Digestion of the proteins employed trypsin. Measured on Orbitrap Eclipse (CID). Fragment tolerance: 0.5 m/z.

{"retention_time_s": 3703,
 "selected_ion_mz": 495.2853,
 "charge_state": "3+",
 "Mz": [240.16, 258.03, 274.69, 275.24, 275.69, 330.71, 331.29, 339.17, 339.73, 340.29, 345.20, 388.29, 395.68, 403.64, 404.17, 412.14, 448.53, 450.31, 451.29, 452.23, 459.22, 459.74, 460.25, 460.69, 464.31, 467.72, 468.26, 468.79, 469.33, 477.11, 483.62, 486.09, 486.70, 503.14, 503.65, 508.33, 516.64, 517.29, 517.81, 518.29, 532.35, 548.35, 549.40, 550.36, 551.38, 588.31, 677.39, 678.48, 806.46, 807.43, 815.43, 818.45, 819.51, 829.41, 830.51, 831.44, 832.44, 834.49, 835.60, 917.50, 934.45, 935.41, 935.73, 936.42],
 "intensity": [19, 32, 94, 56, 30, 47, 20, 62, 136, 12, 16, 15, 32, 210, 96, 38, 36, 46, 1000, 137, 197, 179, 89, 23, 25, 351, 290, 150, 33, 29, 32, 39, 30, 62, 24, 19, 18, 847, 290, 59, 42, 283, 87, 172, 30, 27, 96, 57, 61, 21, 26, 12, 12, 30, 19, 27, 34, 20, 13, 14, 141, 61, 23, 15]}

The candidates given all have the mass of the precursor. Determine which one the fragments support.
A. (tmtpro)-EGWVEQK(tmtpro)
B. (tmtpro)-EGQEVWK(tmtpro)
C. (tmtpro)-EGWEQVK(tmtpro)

(tmtpro)-EGWEQVK(tmtpro), option C.

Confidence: almost certain
Labelled peaks: b4²⁺ at 403.64; y1 at 451.29; y1 isotope at 452.23; b5-H2O²⁺ or b5-NH3²⁺ at 459.22; b5²⁺ at 467.72; b6²⁺ at 517.29; y2-H2O at 532.35; y2 at 550.36; y2 isotope at 551.38; b3 at 677.39; b4 at 806.46; b5 at 934.45; b5 isotope at 935.41